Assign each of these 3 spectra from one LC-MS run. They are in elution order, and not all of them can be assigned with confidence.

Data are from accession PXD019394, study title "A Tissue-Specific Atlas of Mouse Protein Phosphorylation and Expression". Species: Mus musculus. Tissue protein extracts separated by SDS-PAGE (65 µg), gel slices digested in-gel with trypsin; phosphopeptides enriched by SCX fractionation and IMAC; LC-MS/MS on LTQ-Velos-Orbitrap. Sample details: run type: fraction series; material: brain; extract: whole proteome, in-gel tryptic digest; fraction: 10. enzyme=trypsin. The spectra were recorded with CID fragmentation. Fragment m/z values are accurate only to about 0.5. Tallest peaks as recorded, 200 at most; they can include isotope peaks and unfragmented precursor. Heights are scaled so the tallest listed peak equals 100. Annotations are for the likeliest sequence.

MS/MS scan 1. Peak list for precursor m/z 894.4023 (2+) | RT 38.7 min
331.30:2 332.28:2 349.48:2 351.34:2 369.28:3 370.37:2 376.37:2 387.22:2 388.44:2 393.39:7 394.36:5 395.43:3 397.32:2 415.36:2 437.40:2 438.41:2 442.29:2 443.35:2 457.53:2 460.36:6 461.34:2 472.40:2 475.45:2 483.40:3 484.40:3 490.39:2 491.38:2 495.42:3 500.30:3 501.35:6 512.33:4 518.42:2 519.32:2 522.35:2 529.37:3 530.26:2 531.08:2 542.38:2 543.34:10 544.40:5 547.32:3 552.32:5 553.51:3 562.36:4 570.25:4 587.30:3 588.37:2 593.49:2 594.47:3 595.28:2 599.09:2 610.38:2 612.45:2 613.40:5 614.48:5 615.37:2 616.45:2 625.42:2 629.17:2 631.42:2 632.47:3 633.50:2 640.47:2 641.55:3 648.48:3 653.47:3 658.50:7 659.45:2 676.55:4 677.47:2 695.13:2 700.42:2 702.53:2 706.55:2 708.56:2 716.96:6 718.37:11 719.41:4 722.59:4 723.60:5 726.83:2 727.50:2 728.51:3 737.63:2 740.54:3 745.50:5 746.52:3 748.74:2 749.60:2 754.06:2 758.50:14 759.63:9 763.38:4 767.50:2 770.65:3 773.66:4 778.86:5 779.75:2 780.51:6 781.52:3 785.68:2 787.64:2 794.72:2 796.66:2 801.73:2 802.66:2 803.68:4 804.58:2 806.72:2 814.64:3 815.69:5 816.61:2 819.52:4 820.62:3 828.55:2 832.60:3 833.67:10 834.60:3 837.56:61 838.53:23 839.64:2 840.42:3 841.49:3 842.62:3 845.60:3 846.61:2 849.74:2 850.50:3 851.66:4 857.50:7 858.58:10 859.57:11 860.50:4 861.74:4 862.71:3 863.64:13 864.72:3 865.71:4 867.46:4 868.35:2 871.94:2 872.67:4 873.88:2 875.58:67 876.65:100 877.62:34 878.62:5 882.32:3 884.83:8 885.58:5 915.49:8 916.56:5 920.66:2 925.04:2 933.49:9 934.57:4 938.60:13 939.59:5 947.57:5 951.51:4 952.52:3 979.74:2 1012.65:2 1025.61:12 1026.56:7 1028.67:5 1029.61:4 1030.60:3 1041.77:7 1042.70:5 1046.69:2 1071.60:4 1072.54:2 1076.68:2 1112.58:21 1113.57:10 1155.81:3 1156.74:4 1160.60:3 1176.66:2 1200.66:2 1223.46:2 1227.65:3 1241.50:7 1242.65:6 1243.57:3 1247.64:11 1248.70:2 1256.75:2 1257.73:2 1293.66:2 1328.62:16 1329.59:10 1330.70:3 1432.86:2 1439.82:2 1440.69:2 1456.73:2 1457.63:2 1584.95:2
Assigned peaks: y4 at 438.41, b4 at 460.36, b4 13C at 461.34, y5 at 495.42, b5-18 at 529.37, b5 at 547.32, y6 at 552.32, y7 at 653.47, y8 at 740.54, b7 at 763.38, y9-18 at 819.52, y9-18 13C at 820.62, y9 at 837.56, y9 13C at 838.53, b8 at 850.50, b9-18 at 933.49, y10 at 938.60, y10 13C at 939.59, b9 at 951.51, b9 13C at 952.52, y11 at 1025.61, y11 13C at 1026.56, y12 at 1112.58, y12 13C at 1113.57, y14 at 1328.62, y14 13C at 1329.59, y15 at 1456.73, y15 13C at 1457.63
Assignment: PSFQSESSTPSTGGFSGK
Confidence: 99%
Also possible: none in contention

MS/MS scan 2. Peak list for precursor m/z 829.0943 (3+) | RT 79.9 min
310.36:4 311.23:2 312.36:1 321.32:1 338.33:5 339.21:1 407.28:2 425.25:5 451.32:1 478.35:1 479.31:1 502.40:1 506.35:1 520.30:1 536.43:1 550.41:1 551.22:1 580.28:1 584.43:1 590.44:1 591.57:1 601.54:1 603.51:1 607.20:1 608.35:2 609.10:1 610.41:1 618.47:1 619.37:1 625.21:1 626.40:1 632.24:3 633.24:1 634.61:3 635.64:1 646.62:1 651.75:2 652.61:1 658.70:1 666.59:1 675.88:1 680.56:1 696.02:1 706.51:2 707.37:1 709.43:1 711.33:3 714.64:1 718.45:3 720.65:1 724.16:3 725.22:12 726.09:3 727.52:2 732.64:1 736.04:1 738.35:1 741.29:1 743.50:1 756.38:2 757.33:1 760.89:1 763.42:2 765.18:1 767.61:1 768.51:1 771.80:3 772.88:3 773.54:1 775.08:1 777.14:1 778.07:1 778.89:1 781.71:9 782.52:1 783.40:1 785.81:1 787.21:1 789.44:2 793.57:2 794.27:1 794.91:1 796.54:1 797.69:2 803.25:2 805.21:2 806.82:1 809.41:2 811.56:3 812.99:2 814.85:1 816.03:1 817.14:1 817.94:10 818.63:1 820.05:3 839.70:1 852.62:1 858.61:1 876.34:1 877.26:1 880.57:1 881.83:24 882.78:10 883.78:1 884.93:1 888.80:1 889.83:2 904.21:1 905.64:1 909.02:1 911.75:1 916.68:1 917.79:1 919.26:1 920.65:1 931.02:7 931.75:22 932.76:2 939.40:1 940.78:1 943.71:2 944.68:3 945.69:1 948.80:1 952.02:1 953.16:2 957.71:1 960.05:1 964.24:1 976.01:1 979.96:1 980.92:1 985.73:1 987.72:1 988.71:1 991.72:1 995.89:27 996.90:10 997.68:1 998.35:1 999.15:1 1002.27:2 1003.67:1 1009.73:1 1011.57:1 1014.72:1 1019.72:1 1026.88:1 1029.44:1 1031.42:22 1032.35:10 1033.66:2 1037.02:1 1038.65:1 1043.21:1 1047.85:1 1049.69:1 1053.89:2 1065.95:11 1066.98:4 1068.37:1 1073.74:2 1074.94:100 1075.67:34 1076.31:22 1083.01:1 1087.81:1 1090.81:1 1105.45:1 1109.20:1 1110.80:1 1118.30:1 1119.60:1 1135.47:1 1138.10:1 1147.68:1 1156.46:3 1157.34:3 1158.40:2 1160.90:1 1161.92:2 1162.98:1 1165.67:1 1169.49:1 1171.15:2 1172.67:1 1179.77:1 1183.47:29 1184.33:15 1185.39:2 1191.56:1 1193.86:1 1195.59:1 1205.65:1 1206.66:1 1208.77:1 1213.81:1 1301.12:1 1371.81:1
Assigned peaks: a2 at 310.36, b2 at 338.33, b3 at 425.25, y11^2 at 632.24, y6 at 634.61, y6 13C at 635.64, b6-18 at 706.51, y12^2 at 725.22, y13^2 at 781.71, b13-18^2 at 811.56, y15^2 at 881.83, y16^2 at 931.02, y9 at 943.71, y17^2 at 995.89, y18^2 at 1031.42, y19-18^2 at 1065.95, y19^2 at 1074.94, y20^2 at 1156.46
Assignment: C[Propionamide]YSAEVVTLWYRPPDVLFGAK
Confidence: 90%
Also possible: none in contention

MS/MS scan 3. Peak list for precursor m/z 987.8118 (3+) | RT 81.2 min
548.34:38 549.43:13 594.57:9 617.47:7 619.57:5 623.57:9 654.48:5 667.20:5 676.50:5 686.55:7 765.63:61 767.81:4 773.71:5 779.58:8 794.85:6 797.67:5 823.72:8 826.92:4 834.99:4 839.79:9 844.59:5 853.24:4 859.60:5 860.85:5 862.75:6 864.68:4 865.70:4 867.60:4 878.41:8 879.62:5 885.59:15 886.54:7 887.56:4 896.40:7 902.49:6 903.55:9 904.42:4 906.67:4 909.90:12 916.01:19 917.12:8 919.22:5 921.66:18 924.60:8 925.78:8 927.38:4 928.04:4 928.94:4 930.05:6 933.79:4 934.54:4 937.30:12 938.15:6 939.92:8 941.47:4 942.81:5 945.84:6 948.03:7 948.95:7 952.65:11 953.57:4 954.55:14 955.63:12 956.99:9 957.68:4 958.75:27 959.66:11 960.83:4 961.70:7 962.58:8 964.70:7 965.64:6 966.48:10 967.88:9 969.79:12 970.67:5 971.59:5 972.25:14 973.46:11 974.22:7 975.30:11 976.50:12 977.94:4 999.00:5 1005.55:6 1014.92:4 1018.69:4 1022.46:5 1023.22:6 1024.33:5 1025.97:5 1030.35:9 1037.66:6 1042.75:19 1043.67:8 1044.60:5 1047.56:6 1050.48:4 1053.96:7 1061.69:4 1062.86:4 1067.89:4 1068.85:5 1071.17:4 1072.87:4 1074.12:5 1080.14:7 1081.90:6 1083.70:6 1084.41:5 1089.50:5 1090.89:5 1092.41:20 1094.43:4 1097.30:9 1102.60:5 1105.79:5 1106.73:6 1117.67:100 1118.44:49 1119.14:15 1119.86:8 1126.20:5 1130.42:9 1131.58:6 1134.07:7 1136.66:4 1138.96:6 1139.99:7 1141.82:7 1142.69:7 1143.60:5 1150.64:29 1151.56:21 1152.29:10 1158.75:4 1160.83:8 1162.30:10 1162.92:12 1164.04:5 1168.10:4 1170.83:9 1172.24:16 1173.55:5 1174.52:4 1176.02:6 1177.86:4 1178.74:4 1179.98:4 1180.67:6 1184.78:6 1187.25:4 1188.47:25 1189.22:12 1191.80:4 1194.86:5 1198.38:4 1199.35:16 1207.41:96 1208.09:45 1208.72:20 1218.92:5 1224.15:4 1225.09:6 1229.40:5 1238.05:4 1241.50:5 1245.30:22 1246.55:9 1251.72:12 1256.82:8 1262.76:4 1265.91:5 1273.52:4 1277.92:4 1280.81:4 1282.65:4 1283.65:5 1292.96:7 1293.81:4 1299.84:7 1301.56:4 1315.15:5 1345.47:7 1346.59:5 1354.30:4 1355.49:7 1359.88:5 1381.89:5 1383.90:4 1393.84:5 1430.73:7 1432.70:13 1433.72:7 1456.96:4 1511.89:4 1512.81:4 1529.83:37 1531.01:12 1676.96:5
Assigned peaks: y5 at 548.34, y5 13C at 549.43, b14^2 at 765.63, y8 at 878.41, b20^2 at 1042.75, b21^2 at 1092.41, b22^2 at 1172.24, y11 or b23^2 at 1207.41, b13 at 1430.73, y14 at 1432.70, y14 13C at 1433.72, b14 at 1529.83, b14 13C at 1531.01
Assignment: C[Carbamidomethyl]LGELIC[Carbamidomethyl]TLNAANVPAGTEVVC[Carbamidomethyl]APPTAY
Confidence: 80%
Also possible: none in contention